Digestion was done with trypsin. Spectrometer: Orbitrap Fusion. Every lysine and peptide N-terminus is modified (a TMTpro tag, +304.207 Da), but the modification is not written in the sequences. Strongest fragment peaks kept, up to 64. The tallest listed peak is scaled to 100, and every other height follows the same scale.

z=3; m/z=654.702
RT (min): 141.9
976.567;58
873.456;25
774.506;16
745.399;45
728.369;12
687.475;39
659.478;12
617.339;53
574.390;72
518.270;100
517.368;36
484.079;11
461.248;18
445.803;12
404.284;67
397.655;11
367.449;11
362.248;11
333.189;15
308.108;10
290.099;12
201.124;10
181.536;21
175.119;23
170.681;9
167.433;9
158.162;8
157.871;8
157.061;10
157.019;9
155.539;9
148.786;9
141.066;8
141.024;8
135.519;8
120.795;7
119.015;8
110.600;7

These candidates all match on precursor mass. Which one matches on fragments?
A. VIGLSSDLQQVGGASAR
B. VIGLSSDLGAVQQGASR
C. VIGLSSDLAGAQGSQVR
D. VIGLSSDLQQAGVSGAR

A fits best. Number of matched b and y ions: 13 for A, 11 for B, 9 for C and 10 for D.

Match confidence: 99%
Fragment ions: 175.119 = y_1 | 333.189 = y_3 | 461.248 = y_5 | 518.270 = y_6 | 617.339 = y_7 | 745.399 = y_8 | 873.456 = y_9 | 404.284 = b_1 | 517.368 = b_2 | 574.390 = b_3 | 687.475 = b_4 | 774.506 = b_5 | 976.567 = b_7 | 728.369 = y_8-17 | 659.478 = a_4 | 201.124 = LS internal | 290.099 = SSD internal